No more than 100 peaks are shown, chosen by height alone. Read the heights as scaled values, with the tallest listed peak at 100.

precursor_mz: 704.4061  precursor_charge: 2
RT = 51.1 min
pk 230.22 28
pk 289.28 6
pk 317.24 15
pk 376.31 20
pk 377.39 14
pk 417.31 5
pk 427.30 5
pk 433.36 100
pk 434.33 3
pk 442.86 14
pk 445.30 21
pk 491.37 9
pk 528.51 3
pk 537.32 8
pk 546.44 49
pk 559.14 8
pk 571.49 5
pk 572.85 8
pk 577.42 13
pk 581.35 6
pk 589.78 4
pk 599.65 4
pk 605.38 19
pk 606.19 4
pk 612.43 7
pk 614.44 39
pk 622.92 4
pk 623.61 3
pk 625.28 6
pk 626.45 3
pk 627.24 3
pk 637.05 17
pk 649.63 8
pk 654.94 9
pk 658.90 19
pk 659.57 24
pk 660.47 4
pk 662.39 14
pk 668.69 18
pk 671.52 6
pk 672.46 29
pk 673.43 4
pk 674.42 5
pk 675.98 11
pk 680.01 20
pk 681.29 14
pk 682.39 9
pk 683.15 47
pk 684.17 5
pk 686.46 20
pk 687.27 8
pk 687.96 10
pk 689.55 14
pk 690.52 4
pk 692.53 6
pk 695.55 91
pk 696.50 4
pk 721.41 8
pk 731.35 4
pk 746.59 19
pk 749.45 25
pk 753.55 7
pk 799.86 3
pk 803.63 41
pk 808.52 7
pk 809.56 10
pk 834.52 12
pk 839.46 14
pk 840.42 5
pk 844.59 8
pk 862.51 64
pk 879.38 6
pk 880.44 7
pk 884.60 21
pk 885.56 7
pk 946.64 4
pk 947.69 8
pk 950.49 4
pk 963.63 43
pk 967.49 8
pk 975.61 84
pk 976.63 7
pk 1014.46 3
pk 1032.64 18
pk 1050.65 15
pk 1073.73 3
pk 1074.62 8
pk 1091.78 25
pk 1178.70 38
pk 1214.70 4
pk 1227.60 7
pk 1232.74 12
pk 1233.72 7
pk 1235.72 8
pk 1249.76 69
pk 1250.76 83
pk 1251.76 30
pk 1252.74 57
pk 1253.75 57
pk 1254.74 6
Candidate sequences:
  (tmt)-SQC(cam)GSLIGK(tmt) | 0.99
Molecular formula: C54[13C]8H108N14[15N]2O18S | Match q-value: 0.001 | Peptide ends: one end was not made by the enzyme
Explained peaks: 289.28 = a1; 317.24 = b1; 376.31 = y1; 417.31 = a2; 427.30 = b2-H2O; 433.36 = y2; 434.33 = y2 13C; 445.30 = b2; 528.51 = y3-H2O; 546.44 = y3; 577.42 = a3; 605.38 = b3; 606.19 = b3 13C; 659.57 = y4; 660.47 = y4 13C; 662.39 = b4; 695.55 = precursor-H2O(2+); 721.41 = a5; 731.35 = b5-H2O; 746.59 = y5; 749.45 = b5; 803.63 = y6; 834.52 = a6; 862.51 = b6; 946.64 = y7-NH3; 963.63 = y7; 975.61 = b7; 976.63 = b7 13C; 1032.64 = b8; 1073.73 = y8-H2O; 1074.62 = y8-NH3; 1091.78 = y8

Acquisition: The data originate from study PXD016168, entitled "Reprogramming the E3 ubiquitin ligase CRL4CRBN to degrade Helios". Sample from Homo sapiens. Enzymatic digestion was performed using trypsin. Spectra from Orbitrap Fusion Lumos, fragmentation method CID. Fragments were measured at unit resolution, so match them within 0.5 m/z.